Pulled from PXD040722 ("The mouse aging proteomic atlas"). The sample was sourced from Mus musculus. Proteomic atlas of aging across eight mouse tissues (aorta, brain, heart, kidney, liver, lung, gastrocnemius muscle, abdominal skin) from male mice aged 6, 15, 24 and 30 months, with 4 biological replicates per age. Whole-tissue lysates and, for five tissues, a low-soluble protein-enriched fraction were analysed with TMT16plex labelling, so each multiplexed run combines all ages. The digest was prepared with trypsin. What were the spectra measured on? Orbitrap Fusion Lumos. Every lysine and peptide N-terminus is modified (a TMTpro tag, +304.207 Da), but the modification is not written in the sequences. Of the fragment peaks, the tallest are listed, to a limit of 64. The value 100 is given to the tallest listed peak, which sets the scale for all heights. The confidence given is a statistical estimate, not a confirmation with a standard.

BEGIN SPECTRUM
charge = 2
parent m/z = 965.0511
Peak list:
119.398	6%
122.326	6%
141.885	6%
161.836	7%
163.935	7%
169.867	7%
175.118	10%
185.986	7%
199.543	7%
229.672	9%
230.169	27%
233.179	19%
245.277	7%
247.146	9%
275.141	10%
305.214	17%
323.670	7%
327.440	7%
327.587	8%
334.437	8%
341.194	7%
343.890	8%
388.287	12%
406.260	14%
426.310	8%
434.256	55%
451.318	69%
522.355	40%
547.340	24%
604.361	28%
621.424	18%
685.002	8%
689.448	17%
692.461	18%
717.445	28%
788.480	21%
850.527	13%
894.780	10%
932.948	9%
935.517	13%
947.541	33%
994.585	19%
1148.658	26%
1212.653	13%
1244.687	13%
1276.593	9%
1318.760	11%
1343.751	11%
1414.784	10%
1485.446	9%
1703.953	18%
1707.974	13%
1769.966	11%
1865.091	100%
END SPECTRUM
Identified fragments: 451.32 -> y1; 434.26 -> b1; 522.36 -> y2; 717.45 -> b4; 604.36 -> b3; 1148.66 -> y10-64; 547.34 -> b2; 788.48 -> b5; 994.59 -> y8; 621.42 -> y3; 692.46 -> y4; 305.21 -> intact tag; 689.45 -> a4; 406.26 -> a1; 850.53 -> y6; 1212.65 -> y10; 935.52 -> b6; 1343.75 -> b12-64; 1318.76 -> y12-64; 1414.78 -> b13-64
Best hit: EIGIAM(ox)GSGTAVAK, probability 0.99
Chemical formula: C71[13C]14H147N17[15N]4O26S; Mass error: -1.1 ppm; Matched intensity: 52%; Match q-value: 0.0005; Precursor neutral mass: 1928.088 Da; Termini: one end was not made by the enzyme; Residues whose order the peaks leave open: G7-S8, G9-T10